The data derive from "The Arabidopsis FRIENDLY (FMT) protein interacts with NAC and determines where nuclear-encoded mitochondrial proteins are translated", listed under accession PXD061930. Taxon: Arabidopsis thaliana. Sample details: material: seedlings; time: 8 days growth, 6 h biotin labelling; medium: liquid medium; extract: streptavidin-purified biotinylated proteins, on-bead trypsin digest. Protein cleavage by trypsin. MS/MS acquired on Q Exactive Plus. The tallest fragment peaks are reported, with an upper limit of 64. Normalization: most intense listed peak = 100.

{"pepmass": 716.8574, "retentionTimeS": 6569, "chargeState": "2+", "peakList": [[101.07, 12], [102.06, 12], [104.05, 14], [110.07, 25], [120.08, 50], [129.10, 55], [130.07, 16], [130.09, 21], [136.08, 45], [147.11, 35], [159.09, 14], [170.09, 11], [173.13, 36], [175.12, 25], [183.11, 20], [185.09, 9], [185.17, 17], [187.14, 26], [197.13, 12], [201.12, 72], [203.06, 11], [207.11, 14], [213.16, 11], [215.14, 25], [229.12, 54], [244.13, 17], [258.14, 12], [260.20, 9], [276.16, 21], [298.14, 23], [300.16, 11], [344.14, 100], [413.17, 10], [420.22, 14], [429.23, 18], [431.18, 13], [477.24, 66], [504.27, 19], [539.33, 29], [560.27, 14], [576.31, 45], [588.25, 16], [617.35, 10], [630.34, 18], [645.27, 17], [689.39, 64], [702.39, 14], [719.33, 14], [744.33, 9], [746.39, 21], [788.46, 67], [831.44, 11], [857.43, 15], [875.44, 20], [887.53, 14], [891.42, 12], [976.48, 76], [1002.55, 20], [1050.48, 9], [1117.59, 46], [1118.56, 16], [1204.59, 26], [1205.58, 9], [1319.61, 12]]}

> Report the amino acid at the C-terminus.
The residue is lysine (K).

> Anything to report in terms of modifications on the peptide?
No, nothing to report.

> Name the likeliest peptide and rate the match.
LDDLTEELDIEK
Reliability: almost certain
Next best: nothing close

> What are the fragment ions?
147.11  y1
276.16  y2
504.27  y4
617.35  y5
746.39  y6
875.44  y7
976.48  y8
1204.59  y10
1319.61  y11
229.12  b2
344.14  b3
129.10  y1-H2O
130.09  y1-NH3
258.14  y2-H2O
857.43  y7-H2O
201.12  a2
102.06  E immonium

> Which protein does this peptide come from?
Protein kinase superfamily protein (At4g24100, A0A1P8B4A5), residues 696 to 707.

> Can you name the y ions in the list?
y1, y2, y4, y5, y6, y7, y8, y10 and y11.

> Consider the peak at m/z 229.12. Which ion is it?
m/z 229.12 represents b2, namely the first 2 residues (LD), charge 1+.

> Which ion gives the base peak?
The peak at m/z 344.14 is the ion b3, which here means the first 3 residues (LDD), charge 1+.